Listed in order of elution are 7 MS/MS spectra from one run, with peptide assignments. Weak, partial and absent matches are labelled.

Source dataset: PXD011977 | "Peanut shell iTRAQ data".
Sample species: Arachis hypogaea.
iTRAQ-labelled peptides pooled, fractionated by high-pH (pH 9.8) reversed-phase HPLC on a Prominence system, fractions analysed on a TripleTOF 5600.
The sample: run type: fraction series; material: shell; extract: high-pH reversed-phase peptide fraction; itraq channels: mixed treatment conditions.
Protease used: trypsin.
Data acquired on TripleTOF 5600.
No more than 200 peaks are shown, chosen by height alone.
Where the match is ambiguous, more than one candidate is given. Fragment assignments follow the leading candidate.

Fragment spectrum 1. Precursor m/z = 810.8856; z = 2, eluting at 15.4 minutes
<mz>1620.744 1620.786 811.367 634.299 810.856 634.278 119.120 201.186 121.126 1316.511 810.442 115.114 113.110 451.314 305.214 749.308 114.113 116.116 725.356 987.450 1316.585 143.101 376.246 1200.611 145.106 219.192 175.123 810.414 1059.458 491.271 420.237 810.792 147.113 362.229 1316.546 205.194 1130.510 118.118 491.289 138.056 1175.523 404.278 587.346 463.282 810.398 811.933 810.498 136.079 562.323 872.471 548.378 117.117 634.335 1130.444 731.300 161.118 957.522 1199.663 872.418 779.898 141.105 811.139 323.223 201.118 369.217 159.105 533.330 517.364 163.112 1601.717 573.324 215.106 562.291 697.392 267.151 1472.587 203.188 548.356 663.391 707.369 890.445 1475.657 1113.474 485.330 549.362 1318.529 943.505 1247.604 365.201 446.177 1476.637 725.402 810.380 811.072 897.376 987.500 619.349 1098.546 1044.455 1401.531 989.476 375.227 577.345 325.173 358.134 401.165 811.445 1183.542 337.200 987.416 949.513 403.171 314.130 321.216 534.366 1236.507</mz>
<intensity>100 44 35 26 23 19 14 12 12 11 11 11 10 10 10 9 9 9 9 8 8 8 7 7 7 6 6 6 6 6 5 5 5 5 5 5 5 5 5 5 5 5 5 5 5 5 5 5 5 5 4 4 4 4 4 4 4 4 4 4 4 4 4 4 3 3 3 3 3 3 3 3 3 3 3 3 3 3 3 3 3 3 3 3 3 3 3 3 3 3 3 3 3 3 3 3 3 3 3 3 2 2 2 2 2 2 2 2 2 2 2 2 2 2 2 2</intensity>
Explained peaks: 634.299 = y6, 1059.458 = y9 +YFN[+0.9840], 1130.510 = y10 +A, 362.229 = b1 +[+304.2054]-G, 491.271 = b2 +E, 562.323 = b3 +A, 1175.523 = b8, 731.300 = y7-H2O, 1113.474 = y10-NH3, 707.369 = b4-H2O, 463.282 = a2, 136.079 = Imm-Y, 305.214 = whole tag, 113.110 = reporter ion, 114.113 = reporter ion, 115.114 = reporter ion, 116.116 = reporter ion, 117.117 = reporter ion, 118.118 = reporter ion, 119.120 = reporter ion
Candidate: [+304.2054]-GEAYFN[+0.9840]GMAAER
P(correct): 0.40
Also possible: -
Precursor neutral mass: 1619.757 Da

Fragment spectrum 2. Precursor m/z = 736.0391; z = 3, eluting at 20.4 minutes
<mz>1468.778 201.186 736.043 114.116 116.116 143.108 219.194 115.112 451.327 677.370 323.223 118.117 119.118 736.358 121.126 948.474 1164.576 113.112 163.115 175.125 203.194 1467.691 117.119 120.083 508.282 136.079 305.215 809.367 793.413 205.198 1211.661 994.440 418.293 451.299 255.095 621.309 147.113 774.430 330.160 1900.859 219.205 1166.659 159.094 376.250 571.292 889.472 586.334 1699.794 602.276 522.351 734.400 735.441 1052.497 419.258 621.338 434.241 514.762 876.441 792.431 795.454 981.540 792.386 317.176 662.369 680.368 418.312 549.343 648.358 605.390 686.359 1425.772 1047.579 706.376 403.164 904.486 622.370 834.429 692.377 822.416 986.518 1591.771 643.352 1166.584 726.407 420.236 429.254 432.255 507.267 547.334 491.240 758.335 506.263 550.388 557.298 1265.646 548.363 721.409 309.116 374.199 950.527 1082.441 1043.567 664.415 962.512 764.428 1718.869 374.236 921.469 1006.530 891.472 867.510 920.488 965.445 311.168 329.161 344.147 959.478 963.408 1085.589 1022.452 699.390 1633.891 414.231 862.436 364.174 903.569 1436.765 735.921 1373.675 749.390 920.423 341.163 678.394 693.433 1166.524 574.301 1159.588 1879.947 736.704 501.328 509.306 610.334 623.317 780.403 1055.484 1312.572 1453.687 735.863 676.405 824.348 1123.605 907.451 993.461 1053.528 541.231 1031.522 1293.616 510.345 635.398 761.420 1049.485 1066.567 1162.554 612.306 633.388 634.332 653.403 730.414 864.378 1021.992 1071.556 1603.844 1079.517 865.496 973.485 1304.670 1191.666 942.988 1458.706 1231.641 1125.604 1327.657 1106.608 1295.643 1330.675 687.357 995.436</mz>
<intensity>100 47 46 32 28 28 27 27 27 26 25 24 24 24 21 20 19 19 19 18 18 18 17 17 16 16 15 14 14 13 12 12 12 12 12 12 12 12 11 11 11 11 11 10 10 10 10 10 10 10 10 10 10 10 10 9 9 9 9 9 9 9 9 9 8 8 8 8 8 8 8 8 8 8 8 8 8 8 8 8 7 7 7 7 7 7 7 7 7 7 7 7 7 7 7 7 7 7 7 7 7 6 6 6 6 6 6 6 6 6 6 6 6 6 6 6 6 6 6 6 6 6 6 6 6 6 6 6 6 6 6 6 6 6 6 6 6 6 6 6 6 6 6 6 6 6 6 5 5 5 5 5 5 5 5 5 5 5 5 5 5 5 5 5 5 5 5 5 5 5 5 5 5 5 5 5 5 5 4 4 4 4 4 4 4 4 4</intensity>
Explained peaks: no assignments
Candidate: unidentified
Precursor neutral mass: 2205.095 Da

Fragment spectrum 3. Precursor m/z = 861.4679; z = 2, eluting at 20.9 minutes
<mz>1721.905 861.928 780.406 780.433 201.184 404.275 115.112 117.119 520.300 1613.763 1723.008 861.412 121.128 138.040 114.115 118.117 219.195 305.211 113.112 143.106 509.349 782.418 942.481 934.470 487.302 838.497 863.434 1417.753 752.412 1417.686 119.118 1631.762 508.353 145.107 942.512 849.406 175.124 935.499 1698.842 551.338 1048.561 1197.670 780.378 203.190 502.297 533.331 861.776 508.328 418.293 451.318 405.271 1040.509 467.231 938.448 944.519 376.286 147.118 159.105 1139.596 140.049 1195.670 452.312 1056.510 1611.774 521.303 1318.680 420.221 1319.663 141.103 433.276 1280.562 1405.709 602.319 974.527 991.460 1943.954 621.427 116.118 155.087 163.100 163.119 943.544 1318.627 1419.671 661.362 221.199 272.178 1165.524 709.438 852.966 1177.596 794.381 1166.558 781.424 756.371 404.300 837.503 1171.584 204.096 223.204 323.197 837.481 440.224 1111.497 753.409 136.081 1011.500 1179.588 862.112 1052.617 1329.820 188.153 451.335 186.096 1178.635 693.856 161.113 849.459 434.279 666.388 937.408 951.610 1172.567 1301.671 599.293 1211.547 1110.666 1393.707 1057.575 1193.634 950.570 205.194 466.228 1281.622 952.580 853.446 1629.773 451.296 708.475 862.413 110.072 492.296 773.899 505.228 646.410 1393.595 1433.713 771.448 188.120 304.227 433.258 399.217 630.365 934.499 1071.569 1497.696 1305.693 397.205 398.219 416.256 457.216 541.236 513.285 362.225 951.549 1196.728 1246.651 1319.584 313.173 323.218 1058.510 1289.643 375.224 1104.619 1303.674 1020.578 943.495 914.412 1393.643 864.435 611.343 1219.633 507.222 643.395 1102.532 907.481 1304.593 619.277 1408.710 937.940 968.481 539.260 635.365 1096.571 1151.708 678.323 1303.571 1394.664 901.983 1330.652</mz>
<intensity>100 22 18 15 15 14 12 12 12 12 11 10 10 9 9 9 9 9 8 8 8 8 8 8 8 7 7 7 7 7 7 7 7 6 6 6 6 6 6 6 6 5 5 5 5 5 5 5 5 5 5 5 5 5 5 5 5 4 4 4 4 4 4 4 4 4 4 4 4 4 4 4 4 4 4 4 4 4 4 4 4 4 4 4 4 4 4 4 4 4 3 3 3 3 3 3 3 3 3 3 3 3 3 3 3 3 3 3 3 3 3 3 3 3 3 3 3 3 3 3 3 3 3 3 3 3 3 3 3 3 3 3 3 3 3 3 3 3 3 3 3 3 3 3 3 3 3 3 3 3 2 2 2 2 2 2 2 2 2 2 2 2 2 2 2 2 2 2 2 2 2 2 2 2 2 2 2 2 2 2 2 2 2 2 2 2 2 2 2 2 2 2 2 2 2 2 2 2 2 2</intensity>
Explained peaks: 416.256 = y3 +QIR, 1318.627 = y11, 404.275 = b1 +[+304.2054]-V, 551.338 = b2 +F, 780.406 = b4 +NN[+0.9840], 1040.509 = y9-NH3, 533.331 = b2-H2O, 1417.686 = b10-NH3, 376.286 = a1, 752.412 = a4, 1721.905 = prec, 305.211 = whole tag, 113.112 = reporter ion, 114.115 = reporter ion, 115.112 = reporter ion, 116.118 = reporter ion, 117.119 = reporter ion, 118.117 = reporter ion, 119.118 = reporter ion, 753.409 = a4 13C
Candidate: [+304.2054]-VFNN[+0.9840]GNQLNQIR
P(correct): 0.30
Also possible: -
Precursor neutral mass: 1720.921 Da

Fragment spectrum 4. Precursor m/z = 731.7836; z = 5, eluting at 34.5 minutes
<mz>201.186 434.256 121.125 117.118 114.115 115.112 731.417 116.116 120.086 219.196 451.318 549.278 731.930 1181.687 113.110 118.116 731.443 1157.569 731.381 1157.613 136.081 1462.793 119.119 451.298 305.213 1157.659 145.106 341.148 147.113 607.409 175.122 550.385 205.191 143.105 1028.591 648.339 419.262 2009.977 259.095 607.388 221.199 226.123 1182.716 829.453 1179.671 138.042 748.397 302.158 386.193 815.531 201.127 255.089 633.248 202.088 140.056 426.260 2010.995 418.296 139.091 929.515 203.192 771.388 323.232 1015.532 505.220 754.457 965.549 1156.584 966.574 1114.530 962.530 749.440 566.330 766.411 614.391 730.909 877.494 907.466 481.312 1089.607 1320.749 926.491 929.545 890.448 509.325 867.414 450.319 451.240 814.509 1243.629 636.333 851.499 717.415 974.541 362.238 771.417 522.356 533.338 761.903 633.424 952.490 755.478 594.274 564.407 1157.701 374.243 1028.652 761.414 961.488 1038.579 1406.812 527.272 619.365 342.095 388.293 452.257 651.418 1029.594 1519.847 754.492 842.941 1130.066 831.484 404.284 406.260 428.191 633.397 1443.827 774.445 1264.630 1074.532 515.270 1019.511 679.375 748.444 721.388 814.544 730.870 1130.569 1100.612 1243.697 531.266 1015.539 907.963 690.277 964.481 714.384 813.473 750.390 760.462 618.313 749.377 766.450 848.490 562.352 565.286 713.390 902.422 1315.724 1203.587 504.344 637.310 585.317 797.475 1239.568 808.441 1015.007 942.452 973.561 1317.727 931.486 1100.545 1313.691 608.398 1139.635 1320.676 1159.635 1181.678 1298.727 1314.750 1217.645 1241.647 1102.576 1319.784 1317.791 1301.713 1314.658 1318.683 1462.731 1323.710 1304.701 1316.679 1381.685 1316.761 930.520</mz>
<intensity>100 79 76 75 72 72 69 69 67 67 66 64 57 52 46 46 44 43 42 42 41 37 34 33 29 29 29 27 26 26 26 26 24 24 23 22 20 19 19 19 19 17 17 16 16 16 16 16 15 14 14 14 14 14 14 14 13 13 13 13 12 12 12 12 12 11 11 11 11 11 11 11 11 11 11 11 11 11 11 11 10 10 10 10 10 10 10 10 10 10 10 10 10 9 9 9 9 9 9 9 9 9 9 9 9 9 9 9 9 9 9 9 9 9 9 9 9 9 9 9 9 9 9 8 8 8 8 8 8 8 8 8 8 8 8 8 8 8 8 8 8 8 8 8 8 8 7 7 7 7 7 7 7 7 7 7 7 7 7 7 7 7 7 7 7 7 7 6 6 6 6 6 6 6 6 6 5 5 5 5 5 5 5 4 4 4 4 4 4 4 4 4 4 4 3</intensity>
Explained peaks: 451.318 = y1 +K[+304.2054], 550.385 = y2 +V, 607.409 = y3 +G, 754.457 = y4 +F, 426.260 = y5(2+) +P, 965.549 = y7 +GG, 434.256 = b1 +[+304.2054]-E, 549.278 = b2 +N[+0.9840], 1181.687 = b5 +SLK[+304.2054], 1406.812 = b7 +PQ, 761.414 = b8(2+) +D, 842.941 = b9(2+) +Y, 907.466 = b10(2+) +E, 964.481 = b12(2+) +GG, 1015.007 = b13(2+) +T, 1462.793 = y12-NH3, 531.266 = b2-H2O, 1130.066 = b15-H2O(2+), 406.260 = a1, 633.248 = internal-PQDYE, 633.424 = internal-SLK[+304.2054], 748.444 = internal-N[+0.9840]SLK[+304.2054], 305.213 = whole tag, 113.110 = reporter ion, 114.115 = reporter ion, 115.112 = reporter ion, 116.116 = reporter ion, 117.118 = reporter ion, 118.116 = reporter ion, 119.119 = reporter ion, 907.963 = b10(2+) 13C, 1130.569 = b15-H2O(2+) 13C
Candidate: [+304.2054]-EN[+0.9840]SLK[+304.2054]PQDYEGGTFTVSNLGGPFGVK[+304.2054]
P(correct): 0.90
Also possible: -
Elemental formula: C143[13C]21H256N39[15N]3O51 | Matched intensity: 30% | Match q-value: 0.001 | Precursor neutral mass: 3653.882 Da

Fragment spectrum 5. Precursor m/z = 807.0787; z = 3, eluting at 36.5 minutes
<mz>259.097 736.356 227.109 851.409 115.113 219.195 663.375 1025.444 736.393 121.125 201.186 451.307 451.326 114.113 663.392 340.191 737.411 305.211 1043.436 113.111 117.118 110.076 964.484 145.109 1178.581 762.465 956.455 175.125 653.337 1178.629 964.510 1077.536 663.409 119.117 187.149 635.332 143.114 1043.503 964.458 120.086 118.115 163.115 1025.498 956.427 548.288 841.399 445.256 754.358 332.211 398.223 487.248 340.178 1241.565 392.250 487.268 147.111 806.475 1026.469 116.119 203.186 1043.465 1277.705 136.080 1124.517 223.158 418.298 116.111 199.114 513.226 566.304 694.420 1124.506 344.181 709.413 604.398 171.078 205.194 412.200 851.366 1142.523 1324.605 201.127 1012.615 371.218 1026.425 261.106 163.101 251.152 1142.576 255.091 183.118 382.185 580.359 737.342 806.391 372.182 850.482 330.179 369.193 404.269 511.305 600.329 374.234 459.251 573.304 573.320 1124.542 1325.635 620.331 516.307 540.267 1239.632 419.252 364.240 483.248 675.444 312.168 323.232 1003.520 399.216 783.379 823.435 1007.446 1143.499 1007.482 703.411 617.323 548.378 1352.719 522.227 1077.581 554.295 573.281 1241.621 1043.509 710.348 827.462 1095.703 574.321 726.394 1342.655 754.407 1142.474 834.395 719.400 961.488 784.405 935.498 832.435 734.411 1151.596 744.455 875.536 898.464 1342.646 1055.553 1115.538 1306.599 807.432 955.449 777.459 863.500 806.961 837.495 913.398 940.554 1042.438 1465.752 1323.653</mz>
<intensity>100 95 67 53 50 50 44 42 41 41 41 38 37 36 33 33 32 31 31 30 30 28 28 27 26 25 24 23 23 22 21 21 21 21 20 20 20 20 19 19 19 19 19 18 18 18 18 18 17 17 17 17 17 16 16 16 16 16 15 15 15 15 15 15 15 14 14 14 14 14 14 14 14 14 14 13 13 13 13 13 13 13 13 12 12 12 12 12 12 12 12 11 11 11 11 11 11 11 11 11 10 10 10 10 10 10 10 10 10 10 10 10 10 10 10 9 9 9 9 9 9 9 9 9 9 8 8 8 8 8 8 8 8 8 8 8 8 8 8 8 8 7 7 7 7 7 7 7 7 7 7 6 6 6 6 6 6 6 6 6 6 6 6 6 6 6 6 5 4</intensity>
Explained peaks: 445.256 = y4, 573.304 = y6 +GA, 736.393 = y7 +Y, 851.409 = y8 +D, 964.484 = y9 +L, 1077.581 = y10 +L, 1178.629 = y11 +T, 1277.705 = y12 +V, 392.250 = b1 +[+304.2054]-S, 566.304 = b3 +SS, 653.337 = b4 +S, 754.407 = b5 +T, 956.455 = b7 +SD, 1043.465 = b8 +S, 1142.576 = b9 +V, 1241.621 = b10 +V, 1342.655 = b11 +T, 834.395 = y8-NH3, 548.288 = b3-H2O, 635.332 = b4-H2O, 1124.542 = b9-H2O, 726.394 = a5, 136.080 = Imm-Y, 113.111 = reporter ion, 114.113 = reporter ion, 115.113 = reporter ion, 116.111 = reporter ion, 116.119 = reporter ion, 117.118 = reporter ion, 118.115 = reporter ion, 119.117 = reporter ion
Candidate: [+304.2054]-SSSSTSDSVVTLLDYGAGNVR
P(correct): 0.90
Also possible: -
Elemental formula: C94[13C]7H167N28[15N]O39 | Matched intensity: 22% | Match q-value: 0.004 | Precursor neutral mass: 2418.214 Da

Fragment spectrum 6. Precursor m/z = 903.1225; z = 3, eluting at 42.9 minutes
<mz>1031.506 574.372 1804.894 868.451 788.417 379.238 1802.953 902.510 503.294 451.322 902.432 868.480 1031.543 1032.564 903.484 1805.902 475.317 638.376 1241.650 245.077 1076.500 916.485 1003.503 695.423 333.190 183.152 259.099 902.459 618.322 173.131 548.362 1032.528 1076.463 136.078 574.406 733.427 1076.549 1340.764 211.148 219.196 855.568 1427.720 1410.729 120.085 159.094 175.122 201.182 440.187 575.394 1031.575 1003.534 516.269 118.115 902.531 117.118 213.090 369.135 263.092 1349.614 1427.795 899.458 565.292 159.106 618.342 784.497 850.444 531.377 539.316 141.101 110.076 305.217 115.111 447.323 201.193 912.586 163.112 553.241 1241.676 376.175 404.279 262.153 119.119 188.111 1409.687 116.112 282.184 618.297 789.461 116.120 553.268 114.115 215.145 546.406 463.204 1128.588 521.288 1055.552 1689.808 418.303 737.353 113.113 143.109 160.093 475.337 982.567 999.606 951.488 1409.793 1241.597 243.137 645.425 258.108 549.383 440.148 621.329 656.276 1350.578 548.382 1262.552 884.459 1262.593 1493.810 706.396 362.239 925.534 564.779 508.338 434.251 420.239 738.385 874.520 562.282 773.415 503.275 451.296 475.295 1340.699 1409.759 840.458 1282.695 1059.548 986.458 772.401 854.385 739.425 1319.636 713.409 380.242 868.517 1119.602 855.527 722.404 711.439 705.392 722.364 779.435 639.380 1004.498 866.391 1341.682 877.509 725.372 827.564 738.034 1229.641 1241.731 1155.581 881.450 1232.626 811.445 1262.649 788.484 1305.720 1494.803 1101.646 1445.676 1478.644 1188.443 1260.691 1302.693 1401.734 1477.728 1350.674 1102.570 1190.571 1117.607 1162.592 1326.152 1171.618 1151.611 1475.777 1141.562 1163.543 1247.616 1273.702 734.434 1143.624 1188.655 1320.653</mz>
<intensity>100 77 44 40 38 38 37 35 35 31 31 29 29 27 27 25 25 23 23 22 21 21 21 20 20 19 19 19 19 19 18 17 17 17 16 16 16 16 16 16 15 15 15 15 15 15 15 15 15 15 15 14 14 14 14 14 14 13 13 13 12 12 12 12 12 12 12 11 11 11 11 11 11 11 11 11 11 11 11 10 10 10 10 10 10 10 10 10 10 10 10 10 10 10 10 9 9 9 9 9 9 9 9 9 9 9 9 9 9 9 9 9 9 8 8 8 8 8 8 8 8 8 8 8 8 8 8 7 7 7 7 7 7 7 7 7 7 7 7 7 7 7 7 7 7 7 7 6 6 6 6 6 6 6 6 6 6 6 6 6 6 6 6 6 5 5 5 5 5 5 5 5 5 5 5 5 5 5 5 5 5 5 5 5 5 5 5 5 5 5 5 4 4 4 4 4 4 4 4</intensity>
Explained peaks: 175.122 = y1 +R, 262.153 = y2 +S, 333.190 = y3 +A, 503.294 = y5 +GL, 618.322 = y6 +D, 788.417 = y8 +GL, 916.485 = y9 +Q, 1076.500 = y10 +C[+57.0215], 1262.593 = y11 +W, 1349.614 = y12 +S, 1478.644 = y13 +E, 854.385 = y15(2+) +ND, 362.239 = b1 +[+304.2054]-G, 475.317 = b2 +L, 855.568 = b6, 912.586 = b7 +G, 999.606 = b8 +S, 899.458 = y9-NH3, 1340.699 = b11-NH3, 1427.720 = b12-NH3, 447.323 = a2, 827.564 = a6, 159.094 = Imm-W, 113.113 = reporter ion, 114.115 = reporter ion, 115.111 = reporter ion, 116.112 = reporter ion, 116.120 = reporter ion, 117.118 = reporter ion, 118.115 = reporter ion, 119.119 = reporter ion
Candidate: [+304.2054]-GLVPLAGSNDESWC[+57.0215]QGLDGLASR at M+1
P(correct): 0.70
Also possible: [+304.2054]-GLVPLAGSN[+0.9840]DESWC[+57.0215]QGLDGLASR, probability 0.30
Either deamidation, or the instrument picked a heavier isotope.
Precursor neutral mass: 2706.346 Da (M+1 peak)

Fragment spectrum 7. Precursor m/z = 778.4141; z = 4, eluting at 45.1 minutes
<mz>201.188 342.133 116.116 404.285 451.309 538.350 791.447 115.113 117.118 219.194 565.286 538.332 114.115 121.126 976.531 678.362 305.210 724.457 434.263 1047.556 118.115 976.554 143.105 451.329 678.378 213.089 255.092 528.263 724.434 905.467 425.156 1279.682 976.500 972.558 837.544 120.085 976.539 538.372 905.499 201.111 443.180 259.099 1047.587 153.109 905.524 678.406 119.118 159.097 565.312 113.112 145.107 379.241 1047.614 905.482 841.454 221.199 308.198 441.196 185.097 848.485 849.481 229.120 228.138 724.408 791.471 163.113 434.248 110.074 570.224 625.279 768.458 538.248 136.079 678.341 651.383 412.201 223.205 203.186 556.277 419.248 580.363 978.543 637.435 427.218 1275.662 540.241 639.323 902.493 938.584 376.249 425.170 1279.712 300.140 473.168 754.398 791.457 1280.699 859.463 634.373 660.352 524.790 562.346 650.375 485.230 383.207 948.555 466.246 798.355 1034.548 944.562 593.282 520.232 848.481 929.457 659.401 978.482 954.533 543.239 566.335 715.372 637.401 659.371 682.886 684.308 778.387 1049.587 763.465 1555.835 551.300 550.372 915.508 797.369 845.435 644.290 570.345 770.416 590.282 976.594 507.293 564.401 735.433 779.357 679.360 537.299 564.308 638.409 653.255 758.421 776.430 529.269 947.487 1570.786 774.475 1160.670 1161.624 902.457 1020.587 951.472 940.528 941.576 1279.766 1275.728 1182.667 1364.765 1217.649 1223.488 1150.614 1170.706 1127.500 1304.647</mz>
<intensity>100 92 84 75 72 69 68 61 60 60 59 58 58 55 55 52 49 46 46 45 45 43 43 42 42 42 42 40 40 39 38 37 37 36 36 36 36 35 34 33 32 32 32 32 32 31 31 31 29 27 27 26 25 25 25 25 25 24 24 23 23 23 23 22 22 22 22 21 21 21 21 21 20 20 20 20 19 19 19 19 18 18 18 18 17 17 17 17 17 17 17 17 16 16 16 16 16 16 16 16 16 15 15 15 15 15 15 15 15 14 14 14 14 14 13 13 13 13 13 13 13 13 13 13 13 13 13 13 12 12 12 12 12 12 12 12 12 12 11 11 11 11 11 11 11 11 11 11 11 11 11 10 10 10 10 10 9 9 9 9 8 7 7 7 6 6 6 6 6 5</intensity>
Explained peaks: 451.309 = y1 +K[+304.2054], 538.350 = y2 +S, 724.457 = y4 +SV, 837.544 = y5 +L, 938.584 = y6 +T, 1182.667 = y8 +N[+0.9840]E, 1279.712 = y9 +P, 754.398 = y11(2+) +PM, 434.248 = b1 +[+304.2054]-E, 565.286 = b2 +M, 678.378 = b3 +L, 791.457 = b4 +L, 848.485 = b5 +G, 905.499 = b6 +G, 976.539 = b7 +A, 1047.587 = b8 +A, 1160.670 = b9 +L, 537.299 = a2, 650.375 = a3, 763.465 = a4, 1555.835 = prec(2+), 305.210 = whole tag, 113.112 = reporter ion, 114.115 = reporter ion, 115.113 = reporter ion, 116.116 = reporter ion, 117.118 = reporter ion, 118.115 = reporter ion, 119.118 = reporter ion
Candidate: [+304.2054]-EMLLGGAALDATGVPMPN[+0.9840]ETLSVSK[+304.2054]
P(correct): 0.80
Also possible: [+304.2054]-EMLLGGAALDATGVPMPNETLSVSK[+304.2054] at M+1, probability 0.10
Either deamidation, or the instrument picked a heavier isotope.
Species: Arachis hypogaea | Precursor neutral mass: 3109.627 Da